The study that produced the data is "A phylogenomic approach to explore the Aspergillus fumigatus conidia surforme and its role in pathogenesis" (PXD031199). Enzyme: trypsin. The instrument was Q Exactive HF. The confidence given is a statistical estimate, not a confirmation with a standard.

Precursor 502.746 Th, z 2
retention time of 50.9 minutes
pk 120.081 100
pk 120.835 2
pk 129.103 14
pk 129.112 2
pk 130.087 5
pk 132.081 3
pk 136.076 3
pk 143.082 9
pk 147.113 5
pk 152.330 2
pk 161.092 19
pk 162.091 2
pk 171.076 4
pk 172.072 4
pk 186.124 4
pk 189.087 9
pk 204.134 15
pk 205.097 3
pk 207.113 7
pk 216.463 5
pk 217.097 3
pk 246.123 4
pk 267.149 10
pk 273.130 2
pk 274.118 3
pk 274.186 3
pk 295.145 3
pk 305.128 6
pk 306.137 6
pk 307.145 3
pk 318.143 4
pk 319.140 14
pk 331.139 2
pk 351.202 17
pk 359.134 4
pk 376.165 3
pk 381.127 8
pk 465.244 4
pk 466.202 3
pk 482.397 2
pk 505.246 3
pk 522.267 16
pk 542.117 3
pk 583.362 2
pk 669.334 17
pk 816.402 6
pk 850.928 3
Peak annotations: imm(F) = 120.08, a2 = 161.09, y3 = 351.20, y6 = 669.33, y5 = 522.27, y2 = 204.13, y1-H2O = 129.10, internal FGN = 319.14, internal FF-CO = 267.15, b2 = 189.09, y7 = 816.40, y1 = 147.11, y1-NH3 = 130.09, b3-H2O = 318.14, internal GN = 172.07, b2-H2O = 171.08, y4 = 465.24, y2-H2O = 186.12, internal FF = 295.15, internal FG = 205.10
Proposed peptide: TSFFGNFGK
Estimated confidence: secure
Molecular formula: C48H65N11O13
Intensity explained: 73%
Order taken from the database: T1-S2